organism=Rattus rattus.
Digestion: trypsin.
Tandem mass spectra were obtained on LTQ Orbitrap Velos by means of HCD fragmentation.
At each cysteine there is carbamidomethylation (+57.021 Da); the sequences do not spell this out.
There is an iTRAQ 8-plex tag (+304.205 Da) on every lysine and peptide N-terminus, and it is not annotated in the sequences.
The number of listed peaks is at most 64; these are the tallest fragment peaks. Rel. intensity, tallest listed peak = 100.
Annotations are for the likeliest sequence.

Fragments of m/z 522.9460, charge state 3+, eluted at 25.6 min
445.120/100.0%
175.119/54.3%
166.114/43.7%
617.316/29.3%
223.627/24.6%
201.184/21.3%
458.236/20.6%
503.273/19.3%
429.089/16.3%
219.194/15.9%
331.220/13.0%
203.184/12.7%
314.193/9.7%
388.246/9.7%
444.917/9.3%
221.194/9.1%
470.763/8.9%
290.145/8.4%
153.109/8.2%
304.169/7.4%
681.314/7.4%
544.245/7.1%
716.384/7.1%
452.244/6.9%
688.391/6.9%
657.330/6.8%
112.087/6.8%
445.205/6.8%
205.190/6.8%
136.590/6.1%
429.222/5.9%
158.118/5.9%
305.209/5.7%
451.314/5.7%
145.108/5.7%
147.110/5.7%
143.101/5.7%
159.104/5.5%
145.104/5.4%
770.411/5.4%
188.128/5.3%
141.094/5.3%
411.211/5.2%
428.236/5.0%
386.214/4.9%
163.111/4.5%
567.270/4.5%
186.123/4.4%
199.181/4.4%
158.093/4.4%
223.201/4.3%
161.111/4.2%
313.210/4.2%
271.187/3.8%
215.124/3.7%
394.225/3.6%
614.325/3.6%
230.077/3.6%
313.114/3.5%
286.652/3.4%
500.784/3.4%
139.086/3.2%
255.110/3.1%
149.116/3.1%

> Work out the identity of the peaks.
175.12 (y_1); 166.11 (y_2^2); 617.32 (b_3-64); 223.63 (y_3^2); 503.27 (b_2-64); 331.22 (y_2); 314.19 (y_2-17); 681.31 (b_3); 544.25 (y_4-17); 716.38 (b_4-64); 452.24 (b_1); 657.33 (y_5-17); 112.09 (imm. R-17); 429.22 (y_3-17); 305.21 (intact tag); 770.41 (y_6-17); 428.24 (y_3-18); 567.27 (b_2); 158.09 (y_1-17); 313.21 (y_2-18); 394.23 (y_6^2); 500.78 (y_8^2)

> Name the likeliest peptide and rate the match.
1) M(ox)DNVLIDDRR, very strong, 99%

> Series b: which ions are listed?
b1, b2 and b3.

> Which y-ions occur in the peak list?
y1, y2, y3, y6 and y8.